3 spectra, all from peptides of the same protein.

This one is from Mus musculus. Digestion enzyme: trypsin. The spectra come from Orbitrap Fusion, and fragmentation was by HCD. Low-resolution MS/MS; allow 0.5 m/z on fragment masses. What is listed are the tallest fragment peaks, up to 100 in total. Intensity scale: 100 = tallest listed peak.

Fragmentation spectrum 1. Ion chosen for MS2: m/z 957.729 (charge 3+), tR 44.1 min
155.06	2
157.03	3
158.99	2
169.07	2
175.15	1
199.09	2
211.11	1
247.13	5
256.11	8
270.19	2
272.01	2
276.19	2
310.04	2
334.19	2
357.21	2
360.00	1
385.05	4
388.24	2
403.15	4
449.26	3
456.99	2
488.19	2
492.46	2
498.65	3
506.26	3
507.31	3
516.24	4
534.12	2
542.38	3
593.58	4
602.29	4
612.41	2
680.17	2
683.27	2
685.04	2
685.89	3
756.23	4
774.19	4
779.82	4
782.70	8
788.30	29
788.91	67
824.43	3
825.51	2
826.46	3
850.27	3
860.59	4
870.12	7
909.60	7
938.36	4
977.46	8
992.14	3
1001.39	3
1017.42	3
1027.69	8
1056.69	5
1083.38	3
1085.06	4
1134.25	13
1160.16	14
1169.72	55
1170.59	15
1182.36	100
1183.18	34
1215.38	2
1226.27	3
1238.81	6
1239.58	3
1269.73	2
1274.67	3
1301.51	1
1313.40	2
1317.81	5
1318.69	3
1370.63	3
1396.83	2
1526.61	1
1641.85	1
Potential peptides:
  MDSSLPEEEEDEDKEAVNGSGSMETR (firm, 99%)
Annotation:
y1-18: 157.03
b2: 247.13
b4-18: 403.15
a5: 506.26
b5-18: 516.24
b5: 534.12
y8: 824.43
y8 M+1: 825.51
y9: 938.36
y18^2: 992.14
y19^2: 1056.69
y21^2: 1169.72
y22^2: 1226.27
y23^2: 1269.73
y24^2: 1313.40
y25^2: 1370.63

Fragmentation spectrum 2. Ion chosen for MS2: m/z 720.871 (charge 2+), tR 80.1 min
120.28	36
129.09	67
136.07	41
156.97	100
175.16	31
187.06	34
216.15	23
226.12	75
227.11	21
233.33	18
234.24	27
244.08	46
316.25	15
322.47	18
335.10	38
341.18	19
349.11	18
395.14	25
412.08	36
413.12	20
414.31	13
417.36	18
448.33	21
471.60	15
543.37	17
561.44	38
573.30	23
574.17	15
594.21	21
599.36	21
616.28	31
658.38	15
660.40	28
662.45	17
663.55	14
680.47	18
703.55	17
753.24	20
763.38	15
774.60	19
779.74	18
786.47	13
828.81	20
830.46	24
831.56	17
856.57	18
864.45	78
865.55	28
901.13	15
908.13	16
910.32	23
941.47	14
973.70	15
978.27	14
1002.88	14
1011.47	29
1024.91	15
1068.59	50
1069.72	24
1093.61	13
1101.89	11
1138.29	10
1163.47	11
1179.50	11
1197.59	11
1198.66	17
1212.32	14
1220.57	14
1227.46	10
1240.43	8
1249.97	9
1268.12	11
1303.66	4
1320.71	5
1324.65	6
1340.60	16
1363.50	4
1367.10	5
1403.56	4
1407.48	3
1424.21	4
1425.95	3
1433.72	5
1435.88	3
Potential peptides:
  ENEGFGFVILTSK (firm, 99%)
Annotation:
imm. F: 120.28
y1-18: 129.09
a2 or y2-18: 216.15
b2-18: 226.12
y2: 234.24
b2: 244.08
y3: 335.10
b4-18: 412.08
y4: 448.33
y5-18: 543.37
y5: 561.44
y11^2: 599.36
b6-18: 616.28
y6: 660.40
b7-18: 763.38
y8: 864.45
y8 M+1: 865.55
y9: 1011.47
y10: 1068.59
y10 M+1: 1069.72
y11: 1197.59

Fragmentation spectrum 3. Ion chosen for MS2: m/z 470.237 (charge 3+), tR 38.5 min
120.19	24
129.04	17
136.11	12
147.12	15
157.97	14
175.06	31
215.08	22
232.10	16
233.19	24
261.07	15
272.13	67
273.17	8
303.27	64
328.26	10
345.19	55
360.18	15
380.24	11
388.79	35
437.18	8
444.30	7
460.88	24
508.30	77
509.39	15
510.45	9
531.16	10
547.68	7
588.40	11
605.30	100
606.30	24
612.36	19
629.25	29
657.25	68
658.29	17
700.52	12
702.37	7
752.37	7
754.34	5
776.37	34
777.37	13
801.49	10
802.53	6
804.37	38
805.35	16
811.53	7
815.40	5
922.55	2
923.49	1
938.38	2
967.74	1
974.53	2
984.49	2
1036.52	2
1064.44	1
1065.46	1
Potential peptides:
  GGAERGEFPYLGR (firm, 99%)
Annotation:
imm. F: 120.19
imm. Y: 136.11
y1: 175.06
y2-17: 215.08
y2: 232.10
y5^2: 303.27
y3-17: 328.26
y3: 345.19
y8-18^2: 460.88
y4: 508.30
y4 M+1: 509.39
y9^2: 547.68
y5: 605.30
y5 M+1: 606.30
y10^2: 612.36
b7: 657.25
b7 M+1: 658.29
y6: 752.37
b8: 804.37
b8 M+1: 805.35
y8: 938.38
b10: 1064.44

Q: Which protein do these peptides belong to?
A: Membrane-associated guanylate kinase, WW and PDZ domain-containing protein 3 (Magi3, Q9EQJ9).

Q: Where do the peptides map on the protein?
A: GGAERGEFPYLGR (35-47), MDSSLPEEEEDEDKEAVNGSGSMETR (234-259), ENEGFGFVILTSK (859-871).

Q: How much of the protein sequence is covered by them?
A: In residues: 52 of 1476, or 4%.